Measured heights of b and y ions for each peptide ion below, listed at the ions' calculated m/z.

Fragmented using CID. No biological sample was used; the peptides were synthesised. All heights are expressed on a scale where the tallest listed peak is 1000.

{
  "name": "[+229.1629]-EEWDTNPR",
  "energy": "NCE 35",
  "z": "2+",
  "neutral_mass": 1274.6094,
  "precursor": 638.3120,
  "mz_values": [272.17, 359.21, 487.26, 488.26, 602.29, 674.33, 788.37, 789.36, 890.41, 917.41, 1004.45, 1101.51],
  "intensity_values": [60, 50, 960, 340, 40, 40, 160, 1000, 40, 70, 160, 20],
  "ion": ["y2", "b1", "y4", "b2", "y5", "b3", "y6", "b4", "b5", "y7", "b6", "b7"]
}

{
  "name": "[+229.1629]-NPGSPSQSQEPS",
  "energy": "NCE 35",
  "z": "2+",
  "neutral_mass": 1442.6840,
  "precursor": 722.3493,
  "mz_values": [203.10, 332.15, 344.21, 441.27, 460.20, 498.29, 547.24, 585.32, 675.29, 682.37, 769.40, 859.38, 897.46, 946.41, 984.49, 1003.43, 1100.49, 1112.55, 1241.60],
  "intensity_values": [60, 60, 360, 10, 30, 90, 80, 370, 60, 80, 90, 310, 170, 70, 60, 10, 390, 240, 1000],
  "ion": ["y2", "y3", "b1", "b2", "y4", "b3", "y5", "b4", "y6", "b5", "b6", "y8", "b7", "y9", "b8", "y10", "y11", "b9", "b10"]
}

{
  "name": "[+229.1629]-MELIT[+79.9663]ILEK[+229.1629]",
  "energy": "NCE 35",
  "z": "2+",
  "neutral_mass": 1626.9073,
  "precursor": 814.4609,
  "mz_values": [361.21, 376.28, 456.75, 490.25, 505.32, 513.30, 569.84, 603.34, 618.40, 634.36, 716.42, 731.49, 897.44, 912.50, 1010.52, 1025.58, 1123.60, 1138.67, 1252.65, 1267.71],
  "intensity_values": [100, 640, 230, 290, 300, 50, 390, 290, 670, 40, 750, 1000, 60, 640, 80, 190, 160, 90, 160, 50],
  "ion": ["b1", "y1", "y5++", "b2", "y2", "y6++", "y7++", "b3", "y3", "y8++", "b4", "y4", "b5", "y5", "b6", "y6", "b7", "y7", "b8", "y8"]
}

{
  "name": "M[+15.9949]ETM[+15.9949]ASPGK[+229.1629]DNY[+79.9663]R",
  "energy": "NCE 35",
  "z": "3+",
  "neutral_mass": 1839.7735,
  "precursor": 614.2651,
  "mz_values": [277.09, 378.13, 418.15, 502.74, 525.17, 531.25, 532.19, 579.78, 596.21, 597.79, 623.29, 647.22, 655.30, 658.81, 683.24, 732.33, 782.86, 833.84, 847.38],
  "intensity_values": [70, 30, 10, 30, 30, 160, 80, 1000, 100, 30, 130, 50, 20, 280, 70, 350, 540, 10, 30],
  "ion": ["b2", "b3", "y2", "y5++", "b4", "y6++", "y3", "y7++", "b5", "b9++", "y8++", "y4", "b10++", "y9++", "b6", "y10++", "y11++", "b12++", "y12++"]
}

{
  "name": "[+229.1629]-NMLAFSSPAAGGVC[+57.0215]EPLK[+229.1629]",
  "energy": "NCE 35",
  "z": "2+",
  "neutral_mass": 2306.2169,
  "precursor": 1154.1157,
  "mz_values": [344.21, 376.28, 475.25, 489.36, 580.32, 586.41, 588.34, 659.37, 664.37, 707.88, 715.46, 751.40, 806.44, 824.93, 860.45, 875.49, 893.48, 916.99, 974.55, 980.51, 982.51, 1031.58, 1077.56, 1088.60, 1159.63, 1219.63, 1230.67, 1276.66, 1327.72, 1333.68, 1414.76, 1432.75, 1501.79, 1592.78, 1648.86, 1719.89, 1721.82, 1818.87, 1832.98, 1931.96, 1964.02],
  "intensity_values": [100, 240, 300, 30, 30, 630, 520, 690, 130, 120, 110, 20, 530, 30, 70, 380, 430, 10, 100, 510, 20, 160, 30, 560, 60, 250, 60, 80, 1000, 100, 390, 160, 480, 70, 300, 200, 260, 10, 70, 70, 20],
  "ion": ["b1", "y1", "b2", "y2", "y9++", "y3", "b3", "b4", "y11++", "y12++", "y4", "y13++", "b5", "y14++", "y15++", "y5", "b6", "y16++", "y6", "b7", "y17++", "y7", "b8", "y8", "y9", "b10", "y10", "b11", "y11", "b12", "y12", "b13", "y13", "b14", "y14", "y15", "b15", "b16", "y16", "b17", "y17"]
}

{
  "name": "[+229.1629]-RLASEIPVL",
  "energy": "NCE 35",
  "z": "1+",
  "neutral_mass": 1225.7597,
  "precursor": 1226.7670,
  "mz_values": [386.27, 499.36, 570.35, 657.38, 786.47, 899.55, 996.60, 1095.67],
  "intensity_values": [50, 30, 40, 100, 1000, 300, 40, 260],
  "ion": ["b1", "b2", "y5", "y6", "b5", "b6", "b7", "b8"]
}

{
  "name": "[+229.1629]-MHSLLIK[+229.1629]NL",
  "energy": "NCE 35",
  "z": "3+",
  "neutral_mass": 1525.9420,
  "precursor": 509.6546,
  "mz_values": [246.14, 293.15, 349.70, 358.75, 406.24, 415.29, 462.78, 471.83, 498.27, 585.30, 603.40, 641.41, 698.39, 716.49, 811.47, 829.57],
  "intensity_values": [100, 100, 533, 67, 1000, 133, 433, 267, 267, 100, 567, 800, 300, 333, 100, 167],
  "ion": ["y2", "b3++", "b4++", "y4++", "b5++", "y5++", "b6++", "y6++", "b2", "b3", "y3", "b7++", "b4", "y4", "b5", "y5"]
}

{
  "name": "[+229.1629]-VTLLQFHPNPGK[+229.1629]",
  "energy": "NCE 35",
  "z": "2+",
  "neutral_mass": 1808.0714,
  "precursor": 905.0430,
  "mz_values": [329.24, 376.28, 430.29, 433.30, 530.35, 534.82, 543.37, 633.86, 640.37, 644.39, 656.45, 688.90, 690.40, 717.41, 740.93, 741.45, 784.51, 878.50, 931.58, 1025.57, 1068.64, 1153.63, 1165.69, 1266.72, 1279.74, 1379.80, 1433.81, 1480.85],
  "intensity_values": [60, 140, 70, 20, 460, 30, 160, 20, 30, 110, 220, 20, 20, 30, 90, 1000, 370, 190, 380, 200, 600, 60, 30, 90, 170, 30, 30, 70],
  "ion": ["b1", "y1", "b2", "y2", "y3", "b7++", "b3", "y9++", "b9++", "y4", "b4", "b10++", "y10++", "b11++", "y11++", "y5", "b5", "y6", "b6", "y7", "b7", "y8", "b8", "y9", "b9", "y10", "b11", "y11"]
}

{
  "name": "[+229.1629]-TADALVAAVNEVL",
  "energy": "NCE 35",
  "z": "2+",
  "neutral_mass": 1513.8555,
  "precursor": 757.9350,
  "mz_values": [474.26, 573.32, 644.36, 701.40, 715.40, 800.47, 814.47, 871.51, 942.55, 1041.61, 1284.70],
  "intensity_values": [100, 67, 167, 1000, 267, 400, 67, 233, 233, 500, 33],
  "ion": ["y4", "y5", "y6", "b5", "y7", "b6", "y8", "b7", "b8", "b9", "b11"]
}

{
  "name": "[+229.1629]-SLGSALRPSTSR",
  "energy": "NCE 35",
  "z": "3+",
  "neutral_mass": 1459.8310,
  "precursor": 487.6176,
  "mz_values": [175.12, 274.15, 317.20, 352.20, 408.74, 430.29, 444.26, 450.23, 457.78, 516.28, 547.28, 549.83, 574.34, 600.35, 643.87, 645.38, 703.38, 758.46, 816.47, 887.51],
  "intensity_values": [125, 1000, 42, 83, 83, 125, 562, 42, 146, 42, 396, 42, 188, 62, 542, 375, 21, 83, 42, 42],
  "ion": ["y1", "y5++", "b1", "y6++", "y7++", "b2", "y8++", "y4", "b7++", "y10++", "y5", "b9++", "b4", "b10++", "b11++", "b5", "y6", "b6", "y7", "y8"]
}